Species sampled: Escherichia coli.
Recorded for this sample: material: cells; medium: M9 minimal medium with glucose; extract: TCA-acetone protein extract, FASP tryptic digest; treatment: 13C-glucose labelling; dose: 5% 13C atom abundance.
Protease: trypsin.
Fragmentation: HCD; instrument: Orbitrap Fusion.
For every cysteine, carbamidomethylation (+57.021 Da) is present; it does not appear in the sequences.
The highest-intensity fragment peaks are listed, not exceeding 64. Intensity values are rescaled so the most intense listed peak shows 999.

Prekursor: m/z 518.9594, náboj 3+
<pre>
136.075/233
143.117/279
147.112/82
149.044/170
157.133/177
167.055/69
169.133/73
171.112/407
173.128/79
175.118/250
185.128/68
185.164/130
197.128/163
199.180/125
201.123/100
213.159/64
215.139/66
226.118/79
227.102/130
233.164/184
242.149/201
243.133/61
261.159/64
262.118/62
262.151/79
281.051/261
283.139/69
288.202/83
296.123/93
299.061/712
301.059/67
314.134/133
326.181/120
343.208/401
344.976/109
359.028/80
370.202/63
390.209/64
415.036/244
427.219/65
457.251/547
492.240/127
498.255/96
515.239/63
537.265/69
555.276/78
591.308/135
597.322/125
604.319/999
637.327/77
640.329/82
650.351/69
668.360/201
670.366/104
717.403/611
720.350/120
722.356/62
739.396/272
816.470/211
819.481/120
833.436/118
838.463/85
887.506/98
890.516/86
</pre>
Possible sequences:
- VAAPESLAVLFNPAR (confidence 0.99)
Modifications: none
Chemical formula: C71H115N19O20
Calculated mass: 1553.8566 Da
Precursor mass error: -0.1 ppm
Share of listed intensity explained: 62%
Backbone bonds with an ion: 10 of 14
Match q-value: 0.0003
Protein: Uncharacterized protein YncE (yncE, Q8X9X2)
Protein's organism: Escherichia coli
Ions assigned:
- y1, 175.118
- y3, 343.208
- y4, 457.251
- y5, 604.319
- y6, 717.403
- y7, 816.470
- y8, 887.506
- b2, 171.112
- b3, 242.149
- b6, 555.276
- b7, 668.360
- b8, 739.396
- b9, 838.463
- y3-NH3, 326.181
- b6-H2O, 537.265
- b7-H2O, 650.351
- a2, 143.117
- internal LA-CO, 157.133
- internal SL-CO, 173.128
- internal LA, 185.128
- internal VL-CO, 185.164
- internal SL, 201.123
- internal VL, 213.159
- internal PE, 227.102
- internal LF-CO, 233.164
- internal LF, 261.159
- internal FN, 262.118
- internal NPA, 283.139
- internal PES-H2O, 296.123
- internal PES, 314.134
- internal PESL, 427.219
- internal PESLA, 498.255
- internal PESLAV, 597.322